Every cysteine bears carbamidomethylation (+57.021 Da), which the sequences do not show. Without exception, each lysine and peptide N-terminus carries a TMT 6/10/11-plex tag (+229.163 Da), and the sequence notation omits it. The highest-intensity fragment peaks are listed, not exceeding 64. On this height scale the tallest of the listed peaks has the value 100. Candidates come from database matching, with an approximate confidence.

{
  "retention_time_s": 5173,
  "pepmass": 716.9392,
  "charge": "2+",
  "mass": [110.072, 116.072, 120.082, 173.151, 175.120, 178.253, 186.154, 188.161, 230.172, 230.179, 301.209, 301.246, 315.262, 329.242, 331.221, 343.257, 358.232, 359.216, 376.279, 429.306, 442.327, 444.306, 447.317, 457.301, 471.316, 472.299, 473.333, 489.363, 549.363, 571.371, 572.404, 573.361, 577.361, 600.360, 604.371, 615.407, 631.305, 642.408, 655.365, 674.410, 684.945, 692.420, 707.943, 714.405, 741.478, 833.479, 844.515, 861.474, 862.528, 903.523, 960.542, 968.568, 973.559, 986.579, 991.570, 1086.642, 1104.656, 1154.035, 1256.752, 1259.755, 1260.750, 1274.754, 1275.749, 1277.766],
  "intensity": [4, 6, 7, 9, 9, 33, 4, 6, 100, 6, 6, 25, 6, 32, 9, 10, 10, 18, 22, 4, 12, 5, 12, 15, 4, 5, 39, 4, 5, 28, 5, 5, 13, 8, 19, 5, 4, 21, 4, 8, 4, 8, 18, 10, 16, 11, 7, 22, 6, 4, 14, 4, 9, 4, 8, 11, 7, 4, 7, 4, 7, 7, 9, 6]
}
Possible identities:
* EIQNFVPK: 99%
Modified residues: only the fixed ones
Monoisotopic mass: 1431.8491 Da
Share of listed intensity explained: 37%
Backbone bonds with an ion: 7 of 7
Protein's organism: Desulfitobacterium hafniense
Precursor neutral mass: 1431.864 Da
Peaks accounted for: intact tag 230.172 | y2 473.333 | b5 861.474 | y1 376.279 | b1 359.216 | b6 960.542 | a5 833.479 | b4 714.405 | a1 331.221 | b3 600.360 | immonium F 120.082 | b2 472.299 | a2 444.306 | y3 572.404

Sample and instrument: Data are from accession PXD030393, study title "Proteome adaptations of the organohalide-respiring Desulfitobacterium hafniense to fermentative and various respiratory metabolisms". Sampled organism(s): Desulfitobacterium hafniense DCB-2. Conditions of this sample: strain: DCB-2; material: cells; extract: OFF-Gel peptide fraction; fraction: 06. Peptides were generated by digestion with trypsin. Spectra were acquired by HCD fragmentation; the instrument was Orbitrap Fusion Lumos.